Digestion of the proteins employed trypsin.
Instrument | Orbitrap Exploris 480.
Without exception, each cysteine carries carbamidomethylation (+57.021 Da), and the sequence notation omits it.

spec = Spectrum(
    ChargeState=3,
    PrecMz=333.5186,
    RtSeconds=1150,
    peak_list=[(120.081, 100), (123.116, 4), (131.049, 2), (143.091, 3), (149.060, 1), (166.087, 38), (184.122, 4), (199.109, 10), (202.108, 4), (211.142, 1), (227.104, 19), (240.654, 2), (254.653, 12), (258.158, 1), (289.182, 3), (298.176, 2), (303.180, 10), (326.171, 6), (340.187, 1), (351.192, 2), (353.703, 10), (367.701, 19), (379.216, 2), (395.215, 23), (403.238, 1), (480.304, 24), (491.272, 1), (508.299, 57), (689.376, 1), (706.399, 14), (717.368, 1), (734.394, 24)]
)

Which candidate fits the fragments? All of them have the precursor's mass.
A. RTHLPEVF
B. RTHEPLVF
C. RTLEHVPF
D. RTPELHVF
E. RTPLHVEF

A. Looking at matched b and y ions, we get 8 for A, 5 for B, 2 for C, 4 for D and 3 for E.

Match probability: 99%
Assignments: 166.087: y1 | 258.158: b2 | 395.215: b3 | 508.299: b4 | 254.653: b4^2 | 303.180: b5^2 | 734.394: b6 | 367.701: b6^2 | 491.272: b4-NH3 | 717.368: b6-NH3 | 480.304: a4 | 706.399: a6 | 199.109: internal PE-CO | 211.142: internal LP | 227.104: internal PE | 326.171: internal PEV | 340.187: internal LPE | 120.081: F immonium